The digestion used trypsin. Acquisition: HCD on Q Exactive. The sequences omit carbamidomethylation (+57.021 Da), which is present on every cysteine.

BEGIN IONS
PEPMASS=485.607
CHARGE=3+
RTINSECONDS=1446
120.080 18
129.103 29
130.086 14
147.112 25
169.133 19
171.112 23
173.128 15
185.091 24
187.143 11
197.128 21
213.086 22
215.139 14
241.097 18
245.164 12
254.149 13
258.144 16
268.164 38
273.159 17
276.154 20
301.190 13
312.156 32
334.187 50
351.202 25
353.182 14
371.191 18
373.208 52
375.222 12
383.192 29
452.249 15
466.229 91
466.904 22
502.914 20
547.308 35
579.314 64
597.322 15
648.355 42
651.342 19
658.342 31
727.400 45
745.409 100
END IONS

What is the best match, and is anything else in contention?
1. DPVATILPTATVEK [0.99]

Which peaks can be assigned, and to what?
y7 at 745.409 | b5-18 at 466.229 | b6-18 at 579.314 | y7^2+ at 373.208 | y7-18 at 727.400 | y6 at 648.355 | PVA internal at 268.164 | y5 at 547.308 | b3 at 312.156 | y1-18 at 129.103 | b4 at 383.192 | y1 at 147.112 | a2 at 185.091 | VA internal at 171.112 | b2 at 213.086 | PV internal at 197.128 | y2 at 276.154 | PV-28 internal at 169.133 | PTAT internal at 371.191 | y2-18 at 258.144 | b6 at 597.322 | y1-17 at 130.086 | TI internal at 215.139 | y3 at 375.222 | TI-28 internal at 187.143

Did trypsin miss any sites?
None were missed.